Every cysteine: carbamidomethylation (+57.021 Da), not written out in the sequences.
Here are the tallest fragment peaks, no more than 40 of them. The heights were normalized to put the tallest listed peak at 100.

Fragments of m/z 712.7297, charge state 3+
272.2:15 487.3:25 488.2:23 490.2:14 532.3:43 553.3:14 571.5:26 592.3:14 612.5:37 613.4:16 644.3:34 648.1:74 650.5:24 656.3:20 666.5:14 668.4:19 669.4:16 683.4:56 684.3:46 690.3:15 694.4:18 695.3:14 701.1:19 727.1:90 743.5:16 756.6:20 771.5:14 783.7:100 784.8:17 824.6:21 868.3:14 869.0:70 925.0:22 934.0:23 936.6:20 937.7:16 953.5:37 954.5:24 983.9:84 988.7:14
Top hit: AVTEGLISAANRPLVGVSEPR
Posterior probability: 99%
Monoisotopic mass: 2135.1699 Da; Precursor error: -1.2 ppm; Share of listed intensity explained: 57%; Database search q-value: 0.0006; Observed mass: 2135.167 Da; Order not fixed by the main ion series: A1-V2, T3-L6, N11-R12, P13-V15, G16-V17, S18-R21
Marked peaks: 783.7 y15^2+, 727.1 y14^2+, 983.9 y19^2+, 648.1 y12^2+, 683.4 y13^2+, 953.5 y9, 612.5 y11^2+, 644.3 y6, 954.5 y9 isotope, 488.2 y4, 656.3 y19^3+ or a7, 743.5 y7 or a8, 272.2 y2 or b3, 666.5 b7-H2O, 553.3 b6-H2O, 868.3 y17^2+ or b18^2+, 771.5 b8, 592.3 b12^2+

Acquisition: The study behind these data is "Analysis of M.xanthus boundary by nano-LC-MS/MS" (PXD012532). The sample is from Myxococcus xanthus DK 1622. Experimental condition: strain: DK1622; material: colony cells from interaction zone; medium: CTT agar (1.5%); pairing: wild type with wild type (non-boundary); genotype: wild type. Proteins were subjected to digestion with trypsin. Spectra were recorded on LTQ Orbitrap Velos using CID fragmentation. The fragment scans are low resolution (about ±0.5 m/z).